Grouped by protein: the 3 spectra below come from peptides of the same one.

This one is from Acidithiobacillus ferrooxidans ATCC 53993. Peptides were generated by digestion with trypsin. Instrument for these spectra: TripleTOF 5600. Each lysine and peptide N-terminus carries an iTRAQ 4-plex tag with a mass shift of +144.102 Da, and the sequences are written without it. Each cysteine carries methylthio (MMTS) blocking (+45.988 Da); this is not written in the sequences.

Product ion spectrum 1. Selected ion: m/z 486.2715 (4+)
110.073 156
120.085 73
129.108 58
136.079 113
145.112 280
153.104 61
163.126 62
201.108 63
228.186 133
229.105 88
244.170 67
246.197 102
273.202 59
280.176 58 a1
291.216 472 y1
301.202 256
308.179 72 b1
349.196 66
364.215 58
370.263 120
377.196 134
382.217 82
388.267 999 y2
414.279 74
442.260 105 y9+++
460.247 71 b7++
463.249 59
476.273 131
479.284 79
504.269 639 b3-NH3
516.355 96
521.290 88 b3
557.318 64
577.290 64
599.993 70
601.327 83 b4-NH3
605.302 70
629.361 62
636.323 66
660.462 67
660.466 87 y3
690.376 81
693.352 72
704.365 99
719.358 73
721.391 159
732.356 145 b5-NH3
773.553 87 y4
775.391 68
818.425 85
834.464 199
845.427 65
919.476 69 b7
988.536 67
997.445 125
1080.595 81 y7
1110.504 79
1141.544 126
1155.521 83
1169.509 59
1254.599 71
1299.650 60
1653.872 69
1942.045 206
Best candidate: YGRPMLGCTIKPK (prob. 0.99)

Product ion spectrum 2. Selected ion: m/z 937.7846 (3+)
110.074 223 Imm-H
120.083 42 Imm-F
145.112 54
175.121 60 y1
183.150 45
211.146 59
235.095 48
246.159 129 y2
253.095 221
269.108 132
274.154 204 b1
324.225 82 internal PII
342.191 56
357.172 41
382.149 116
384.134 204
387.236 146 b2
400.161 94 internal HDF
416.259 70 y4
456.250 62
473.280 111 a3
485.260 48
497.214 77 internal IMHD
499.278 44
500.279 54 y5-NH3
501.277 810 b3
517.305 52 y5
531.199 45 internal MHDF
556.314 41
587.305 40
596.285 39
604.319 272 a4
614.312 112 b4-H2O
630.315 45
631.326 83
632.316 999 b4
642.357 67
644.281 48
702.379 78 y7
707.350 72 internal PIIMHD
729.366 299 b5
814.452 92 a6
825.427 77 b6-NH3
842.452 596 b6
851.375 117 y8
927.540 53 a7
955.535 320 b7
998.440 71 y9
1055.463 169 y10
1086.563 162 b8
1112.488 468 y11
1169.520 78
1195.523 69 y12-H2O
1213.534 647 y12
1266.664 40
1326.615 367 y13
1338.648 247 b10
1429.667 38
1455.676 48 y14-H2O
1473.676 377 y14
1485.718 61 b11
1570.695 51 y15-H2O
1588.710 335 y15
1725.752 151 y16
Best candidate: ELNMPIIMHDFLTGGFCANTGLAR (prob. 0.99)

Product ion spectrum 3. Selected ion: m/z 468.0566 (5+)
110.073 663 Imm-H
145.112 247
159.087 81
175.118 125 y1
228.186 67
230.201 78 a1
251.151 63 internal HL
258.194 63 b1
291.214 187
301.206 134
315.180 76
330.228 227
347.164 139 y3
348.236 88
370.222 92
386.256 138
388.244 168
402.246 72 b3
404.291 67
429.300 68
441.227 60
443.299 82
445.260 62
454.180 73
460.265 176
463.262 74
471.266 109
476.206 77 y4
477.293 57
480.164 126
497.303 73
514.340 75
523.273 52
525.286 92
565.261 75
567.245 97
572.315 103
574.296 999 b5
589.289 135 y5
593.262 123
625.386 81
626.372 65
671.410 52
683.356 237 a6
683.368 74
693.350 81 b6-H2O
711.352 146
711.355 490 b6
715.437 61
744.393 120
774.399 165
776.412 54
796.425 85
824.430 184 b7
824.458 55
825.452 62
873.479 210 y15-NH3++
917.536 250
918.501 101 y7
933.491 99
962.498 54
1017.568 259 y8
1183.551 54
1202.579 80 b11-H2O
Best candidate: LSGGDHLHTGTVVGKLEGDR (prob. 0.99)

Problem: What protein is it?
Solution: Ribulose bisphosphate carboxylase large chain 1 (cbbL1, P0C916).

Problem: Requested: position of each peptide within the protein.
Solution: YGRPMLGCTIKPK (158-170), ELNMPIIMHDFLTGGFCANTGLAR (252-275), LSGGDHLHTGTVVGKLEGDR (313-332).

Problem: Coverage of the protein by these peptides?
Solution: A total of 57 of 473 residues (12%).